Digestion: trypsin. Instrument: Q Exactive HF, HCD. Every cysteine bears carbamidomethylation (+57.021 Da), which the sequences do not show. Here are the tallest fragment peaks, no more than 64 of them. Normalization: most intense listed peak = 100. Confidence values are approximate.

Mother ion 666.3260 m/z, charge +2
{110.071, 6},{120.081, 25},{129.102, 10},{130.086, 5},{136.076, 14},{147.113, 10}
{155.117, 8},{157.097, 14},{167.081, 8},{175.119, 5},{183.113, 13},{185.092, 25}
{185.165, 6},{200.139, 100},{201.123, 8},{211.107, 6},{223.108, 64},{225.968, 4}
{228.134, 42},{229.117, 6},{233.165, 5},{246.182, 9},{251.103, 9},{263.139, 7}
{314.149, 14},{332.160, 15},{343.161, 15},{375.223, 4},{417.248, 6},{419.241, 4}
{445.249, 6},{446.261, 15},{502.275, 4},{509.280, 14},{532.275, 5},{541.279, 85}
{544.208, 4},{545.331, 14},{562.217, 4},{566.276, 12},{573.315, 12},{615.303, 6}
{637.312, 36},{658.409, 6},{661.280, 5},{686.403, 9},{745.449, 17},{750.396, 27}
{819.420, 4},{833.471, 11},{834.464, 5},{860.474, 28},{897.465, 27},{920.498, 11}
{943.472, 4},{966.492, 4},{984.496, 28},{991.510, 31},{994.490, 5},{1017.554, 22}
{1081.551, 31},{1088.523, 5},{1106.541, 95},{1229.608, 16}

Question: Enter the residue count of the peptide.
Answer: 11 residues.

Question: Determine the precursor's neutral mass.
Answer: Neutral mass: 1330.637 Da; formula: (m/z − 1.00728) × 2.

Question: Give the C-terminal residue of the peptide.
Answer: The residue is phenylalanine (F).

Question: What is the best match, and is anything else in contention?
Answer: SYPSFLAM[Oxidation]RPF (prob. 99%)

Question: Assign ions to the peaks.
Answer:
m/z 120.081: imm(F)
m/z 136.076: imm(Y)
m/z 223.108: a2
m/z 251.103: b2
m/z 263.139: y2
m/z 314.149: int. PSF-H2O
m/z 332.160: int. PSF
m/z 419.241: y3
m/z 502.275: y4-CH4SO
m/z 509.280: y9-CH4SO(2+)
m/z 532.275: y9-H2O(2+)
m/z 541.279: y9(2+)
m/z 566.276: y4
m/z 573.315: y5-CH4SO
m/z 637.312: y5
m/z 686.403: y6-CH4SO
m/z 750.396: y6
m/z 833.471: y7-CH4SO
m/z 897.465: y7
m/z 920.498: y8-CH4SO
m/z 966.492: y8-H2O
m/z 984.496: y8
m/z 1017.554: y9-CH4SO
m/z 1081.551: y9

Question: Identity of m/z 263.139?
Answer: The signal at m/z 263.139 corresponds to y2, namely the last 2 residues (PF), charge 1+.

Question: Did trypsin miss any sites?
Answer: The peptide contains none.

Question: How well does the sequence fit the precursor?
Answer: m/z (calc) = 666.3263; error = -0.4 ppm.

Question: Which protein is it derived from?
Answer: C1 inhibitor isoform 2 (serping1, A0A2U9BPJ8), residues 566 to 576; the same sequence is also encoded elsewhere (other genes: 1).